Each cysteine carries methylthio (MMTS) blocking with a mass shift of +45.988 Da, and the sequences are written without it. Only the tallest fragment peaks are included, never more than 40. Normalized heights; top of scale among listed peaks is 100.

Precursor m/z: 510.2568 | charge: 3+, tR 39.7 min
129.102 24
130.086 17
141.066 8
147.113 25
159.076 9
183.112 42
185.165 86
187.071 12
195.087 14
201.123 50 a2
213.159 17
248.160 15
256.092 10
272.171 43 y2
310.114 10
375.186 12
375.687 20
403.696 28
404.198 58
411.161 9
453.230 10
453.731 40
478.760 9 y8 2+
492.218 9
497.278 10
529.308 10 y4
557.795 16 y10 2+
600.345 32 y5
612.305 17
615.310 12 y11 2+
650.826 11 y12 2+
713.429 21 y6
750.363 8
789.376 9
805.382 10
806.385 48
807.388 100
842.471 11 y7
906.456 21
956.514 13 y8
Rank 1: EVADSANEIAKEPR
Probability correct: 99%
Modified residues: none | Formula: C63H105N19O25 | Theoretical neutral mass: 1527.7529 Da | Intensity explained: 25% | Backbone bonds with an ion: 9 of 13 | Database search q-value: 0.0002 | Protein: Uncharacterized protein (AXG93_773s1860, A0A176WCI0) | Precursor neutral mass: 1527.749 Da | Stretches of unproven order: E1-V2, S5-A6, K11-E12, P13-R14

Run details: Source organism: Marchantia polymorpha. Protease used: trypsin. For these measurements the instrument was Orbitrap Exploris 480 and fragmentation was done by HCD.